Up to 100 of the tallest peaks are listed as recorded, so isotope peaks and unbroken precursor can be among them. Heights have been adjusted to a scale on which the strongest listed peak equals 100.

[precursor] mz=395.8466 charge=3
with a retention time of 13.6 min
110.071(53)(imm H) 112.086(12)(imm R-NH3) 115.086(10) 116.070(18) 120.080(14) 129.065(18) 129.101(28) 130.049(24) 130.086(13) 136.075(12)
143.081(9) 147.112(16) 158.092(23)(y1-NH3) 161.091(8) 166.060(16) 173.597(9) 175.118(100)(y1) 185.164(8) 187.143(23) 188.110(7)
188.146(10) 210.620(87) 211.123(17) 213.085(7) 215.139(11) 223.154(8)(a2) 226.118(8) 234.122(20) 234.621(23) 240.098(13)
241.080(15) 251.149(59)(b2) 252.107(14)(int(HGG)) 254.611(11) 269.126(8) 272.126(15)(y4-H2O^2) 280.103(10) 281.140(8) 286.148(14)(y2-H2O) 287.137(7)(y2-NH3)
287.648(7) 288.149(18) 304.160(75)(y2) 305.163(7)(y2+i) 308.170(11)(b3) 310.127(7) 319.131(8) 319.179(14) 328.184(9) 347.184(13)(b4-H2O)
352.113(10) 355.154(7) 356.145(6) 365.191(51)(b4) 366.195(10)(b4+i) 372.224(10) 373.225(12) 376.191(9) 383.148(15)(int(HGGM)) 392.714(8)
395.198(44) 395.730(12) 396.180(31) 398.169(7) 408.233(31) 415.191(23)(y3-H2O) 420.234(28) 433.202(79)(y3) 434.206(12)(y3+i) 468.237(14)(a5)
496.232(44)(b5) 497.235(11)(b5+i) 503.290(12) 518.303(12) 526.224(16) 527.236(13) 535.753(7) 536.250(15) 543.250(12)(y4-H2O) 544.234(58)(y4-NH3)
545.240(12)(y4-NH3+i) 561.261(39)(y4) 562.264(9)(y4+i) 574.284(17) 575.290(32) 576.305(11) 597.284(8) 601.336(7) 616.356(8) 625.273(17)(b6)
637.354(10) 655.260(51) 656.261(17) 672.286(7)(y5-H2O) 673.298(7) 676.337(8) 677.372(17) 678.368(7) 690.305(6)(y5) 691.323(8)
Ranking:
1. LHGGMEQEER (99%)
Theoretical neutral mass: 1184.5244 Da
Backbone bonds with an ion: 8 of 9
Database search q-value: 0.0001
From protein: ATP-dependent DNA helicase DDX31 (DDX31, Q9H8H2)
Protein positions: 558-567
Organism: Homo sapiens
Order taken from the database: L1-H2

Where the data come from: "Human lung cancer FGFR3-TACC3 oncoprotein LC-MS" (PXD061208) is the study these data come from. Sample organism: Homo sapiens. The study looks for interaction partners that may mediate oncogenesis driven by the FGFR3-TACC3 fusion in lung cancer. FLAG immunoprecipitates from A549 cells expressing FGFR3 or one of two FGFR3-TACC3 fusion variants (FTS, FTL) were analysed by label-free quantitative proteomics. Sample details: strain: A549; material: cell lysate immunoprecipitate; extract: anti-FLAG immunoprecipitation. The peptides result from digestion with trypsin. Instrument: Orbitrap Exploris 480, HCD.